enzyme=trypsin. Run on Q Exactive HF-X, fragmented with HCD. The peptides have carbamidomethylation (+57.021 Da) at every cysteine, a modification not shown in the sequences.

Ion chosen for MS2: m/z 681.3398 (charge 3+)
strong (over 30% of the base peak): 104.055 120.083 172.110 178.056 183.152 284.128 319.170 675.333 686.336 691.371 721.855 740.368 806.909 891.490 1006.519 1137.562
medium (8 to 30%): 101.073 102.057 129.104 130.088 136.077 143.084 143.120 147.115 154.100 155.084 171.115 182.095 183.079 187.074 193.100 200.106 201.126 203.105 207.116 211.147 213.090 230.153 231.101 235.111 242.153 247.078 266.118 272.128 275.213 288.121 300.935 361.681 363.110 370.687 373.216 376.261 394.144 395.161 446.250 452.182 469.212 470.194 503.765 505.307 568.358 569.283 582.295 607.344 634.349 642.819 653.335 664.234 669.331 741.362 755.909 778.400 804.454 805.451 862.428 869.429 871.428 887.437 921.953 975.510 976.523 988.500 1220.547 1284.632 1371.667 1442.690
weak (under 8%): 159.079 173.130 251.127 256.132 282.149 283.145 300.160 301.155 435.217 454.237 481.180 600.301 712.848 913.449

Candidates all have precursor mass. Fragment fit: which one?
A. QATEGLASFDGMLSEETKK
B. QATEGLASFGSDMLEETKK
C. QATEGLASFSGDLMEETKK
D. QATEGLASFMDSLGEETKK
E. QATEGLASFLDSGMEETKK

D
How many b and y ions match? 20 for A, 20 for B, 20 for C, 25 for D and 20 for E.

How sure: 0.99
Ion assignments: y1 147.115, y2 275.213, y3 376.261, y4 505.307, y5 634.349, y6 691.371, y7 804.454, y8 891.490, y8^2 446.250, y9 1006.519, y9^2 503.765, y10 1137.562, y10^2 569.283, y11 1284.632, y11^2 642.819, y12 1371.667, y12^2 686.336, y13^2 721.855, y14^2 778.400, y15^2 806.909, y16^2 871.428, y17^2 921.953, b2 200.106, b3 301.155, b6 600.301, y1-H2O 129.104, y1-NH3 130.088, y9-H2O 988.500, y13-H2O^2 712.848, y16-H2O^2 862.428, y17-NH3^2 913.449, b2-H2O 182.095, b2-NH3 183.079, b3-H2O 283.145, b3-NH3 284.128, b5-H2O 469.212, b5-NH3 470.194, b6-H2O 582.295, b7-H2O 653.335, b8-H2O 740.368, b9-H2O 887.437, b12-H2O 1220.547, a1 101.073, a2 172.110, prec-H2O^3 675.333, internal GL-CO 143.120, internal AS 159.079, internal GL 171.115, internal SL-CO 173.130, internal EG 187.074, internal SL 201.126, internal TE-CO 203.105, internal SF-CO 207.116, internal TE-H2O 213.090, internal TK 230.153, internal TE 231.101, internal SF 235.111, internal GLA 242.153, internal MD 247.078, internal EGL-H2O 282.149, internal TEG 288.121, internal EGL 300.160, internal SFMD 481.180, imm(E) 102.057, imm(M) 104.055, imm(F) 120.083